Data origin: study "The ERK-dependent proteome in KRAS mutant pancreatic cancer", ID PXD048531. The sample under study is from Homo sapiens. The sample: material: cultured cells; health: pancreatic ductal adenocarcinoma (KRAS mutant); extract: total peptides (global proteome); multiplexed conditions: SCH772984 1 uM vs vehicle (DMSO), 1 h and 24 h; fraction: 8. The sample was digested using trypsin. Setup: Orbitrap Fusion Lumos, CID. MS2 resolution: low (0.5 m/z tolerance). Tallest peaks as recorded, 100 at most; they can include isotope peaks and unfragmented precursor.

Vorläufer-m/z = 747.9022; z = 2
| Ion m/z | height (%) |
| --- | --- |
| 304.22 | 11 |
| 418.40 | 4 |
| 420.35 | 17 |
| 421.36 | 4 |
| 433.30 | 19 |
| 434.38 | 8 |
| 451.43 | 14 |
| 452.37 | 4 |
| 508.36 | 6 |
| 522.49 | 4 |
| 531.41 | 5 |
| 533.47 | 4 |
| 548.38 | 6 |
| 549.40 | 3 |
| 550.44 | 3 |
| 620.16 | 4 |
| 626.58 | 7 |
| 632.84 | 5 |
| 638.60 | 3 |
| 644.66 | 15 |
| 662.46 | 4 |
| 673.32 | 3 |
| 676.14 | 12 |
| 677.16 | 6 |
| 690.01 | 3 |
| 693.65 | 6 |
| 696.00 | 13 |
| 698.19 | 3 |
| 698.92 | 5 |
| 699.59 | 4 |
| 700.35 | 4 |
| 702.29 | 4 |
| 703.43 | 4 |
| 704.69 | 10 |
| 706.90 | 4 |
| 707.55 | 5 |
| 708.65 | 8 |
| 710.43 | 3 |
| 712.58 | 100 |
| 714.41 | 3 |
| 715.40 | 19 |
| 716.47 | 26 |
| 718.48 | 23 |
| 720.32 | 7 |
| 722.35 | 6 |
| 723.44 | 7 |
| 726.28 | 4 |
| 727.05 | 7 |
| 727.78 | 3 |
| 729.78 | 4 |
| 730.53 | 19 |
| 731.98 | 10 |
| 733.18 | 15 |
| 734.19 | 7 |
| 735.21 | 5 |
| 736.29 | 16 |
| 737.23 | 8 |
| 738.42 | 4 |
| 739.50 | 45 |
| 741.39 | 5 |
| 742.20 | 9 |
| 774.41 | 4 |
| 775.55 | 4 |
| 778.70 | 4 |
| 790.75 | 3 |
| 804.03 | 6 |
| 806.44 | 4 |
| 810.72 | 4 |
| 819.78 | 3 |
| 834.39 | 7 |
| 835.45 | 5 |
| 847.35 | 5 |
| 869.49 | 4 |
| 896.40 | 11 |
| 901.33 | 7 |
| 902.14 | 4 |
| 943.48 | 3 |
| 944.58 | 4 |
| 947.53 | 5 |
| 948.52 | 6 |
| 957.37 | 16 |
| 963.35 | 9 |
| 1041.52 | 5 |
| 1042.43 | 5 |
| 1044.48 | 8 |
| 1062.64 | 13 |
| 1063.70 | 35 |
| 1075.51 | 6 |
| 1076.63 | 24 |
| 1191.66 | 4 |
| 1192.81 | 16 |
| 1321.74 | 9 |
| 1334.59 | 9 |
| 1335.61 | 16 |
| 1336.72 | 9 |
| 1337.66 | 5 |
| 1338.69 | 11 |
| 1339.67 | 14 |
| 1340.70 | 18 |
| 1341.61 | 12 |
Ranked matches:
1. [+304.2071]-DISTILDEER, 90%
Modified residues: a TMTpro tag on the N-terminus; Calculated mass: 1493.7898 Da; Precursor mass error: +0.0 ppm; Bond coverage: 6 of 9; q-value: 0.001; Protein match: Remodeling and spacing factor 1 (RSF1, Q96T23)
Peaks accounted for: 433.30 y3 | 420.35 b1 | 1062.64 b7 | 304.22 y2 | 1075.51 y9 | 548.38 y4 | 947.53 b6 | 944.58 y8-H2O | 1191.66 b8 | 774.41 y6 | 533.47 b2 | 421.36 b1 M+1